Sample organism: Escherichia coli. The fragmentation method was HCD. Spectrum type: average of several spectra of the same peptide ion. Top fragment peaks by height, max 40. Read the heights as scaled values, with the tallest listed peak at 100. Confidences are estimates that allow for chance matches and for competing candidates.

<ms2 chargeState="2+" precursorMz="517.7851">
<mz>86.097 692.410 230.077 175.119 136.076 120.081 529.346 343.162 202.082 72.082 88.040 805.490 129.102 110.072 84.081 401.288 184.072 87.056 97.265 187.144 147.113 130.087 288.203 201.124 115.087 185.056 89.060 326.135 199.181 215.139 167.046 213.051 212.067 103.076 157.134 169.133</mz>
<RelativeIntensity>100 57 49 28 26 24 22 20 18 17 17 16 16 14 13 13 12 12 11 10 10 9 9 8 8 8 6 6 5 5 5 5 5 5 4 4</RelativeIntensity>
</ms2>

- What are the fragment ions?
  175.119 -> y1 +R, 288.203 -> y2 +L, 401.288 -> y3 +L, 529.346 -> y4 +Q, 692.410 -> y5 +Y, 805.490 -> y6 +I, 230.077 -> b2 +ND, 343.162 -> b3 +I, 212.067 -> b2-H2O, 213.051 -> b2-NH3, 326.135 -> b3-NH3, 87.056 -> a1, 202.082 -> a2, 86.097 -> imm L/I, 88.040 -> imm D, 136.076 -> imm Y

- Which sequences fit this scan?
  - NDIYQLLR	99%

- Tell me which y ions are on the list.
  y1, y2, y3, y4, y5 and y6.

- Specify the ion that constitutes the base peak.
  The peak at m/z 86.097 belongs to imm L/I, i.e. the immonium ion of leucine or isoleucine.

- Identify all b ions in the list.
  b2 and b3.